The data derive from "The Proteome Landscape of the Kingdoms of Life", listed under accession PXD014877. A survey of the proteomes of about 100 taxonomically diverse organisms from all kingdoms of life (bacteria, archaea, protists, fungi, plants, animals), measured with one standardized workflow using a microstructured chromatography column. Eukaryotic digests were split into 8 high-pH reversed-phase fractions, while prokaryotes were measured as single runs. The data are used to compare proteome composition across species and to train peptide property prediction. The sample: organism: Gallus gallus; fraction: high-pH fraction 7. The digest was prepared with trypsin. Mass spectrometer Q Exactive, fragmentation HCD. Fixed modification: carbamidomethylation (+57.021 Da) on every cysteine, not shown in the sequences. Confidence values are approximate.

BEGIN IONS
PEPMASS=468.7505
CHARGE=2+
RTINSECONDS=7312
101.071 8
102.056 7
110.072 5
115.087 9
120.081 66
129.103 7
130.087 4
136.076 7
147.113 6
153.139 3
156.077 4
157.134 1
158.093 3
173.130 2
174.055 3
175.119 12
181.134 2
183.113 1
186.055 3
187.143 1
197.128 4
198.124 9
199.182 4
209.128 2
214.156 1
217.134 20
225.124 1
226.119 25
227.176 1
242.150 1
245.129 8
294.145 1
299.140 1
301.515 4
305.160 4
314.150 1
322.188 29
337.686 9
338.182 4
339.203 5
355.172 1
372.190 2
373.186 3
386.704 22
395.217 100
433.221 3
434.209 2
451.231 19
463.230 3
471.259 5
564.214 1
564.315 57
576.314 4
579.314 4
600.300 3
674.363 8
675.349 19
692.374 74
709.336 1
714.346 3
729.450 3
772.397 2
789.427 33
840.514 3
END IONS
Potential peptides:
#1 FPQLEFR (confidence 99%)
Monoisotopic mass: 935.4865 Da
Explained intensity: 83%
Bond coverage: 6 of 6
Source protein: Porphobilinogen deaminase (HMBS, A0A8V0ZS97)
Taxon: Gallus gallus
Observed mass: 935.486 Da
Labelled peaks: 395.217: y6++ | 692.374: y5+ | 120.081: immonium F | 564.315: y4+ | 789.427: y6+ | 322.188: y2+ | 226.119: PQ internal | 386.704: y6-NH3++ | 217.134: a2+ | 675.349: y5-NH3+ | 451.231: y3+ | 175.119: y1+ | 337.686: y5-H2O++ | 198.124: PQ-CO internal | 245.129: b2+ | 101.071: immonium Q | 674.363: y5-H2O+ | 102.056: immonium E | 339.203: PQL internal | 305.160: y2-NH3+ | 158.093: y1-NH3+ | 373.186: b3+ | 433.221: y3-H2O+ | 772.397: y6-NH3+ | 242.150: QL internal | 214.156: QL-CO internal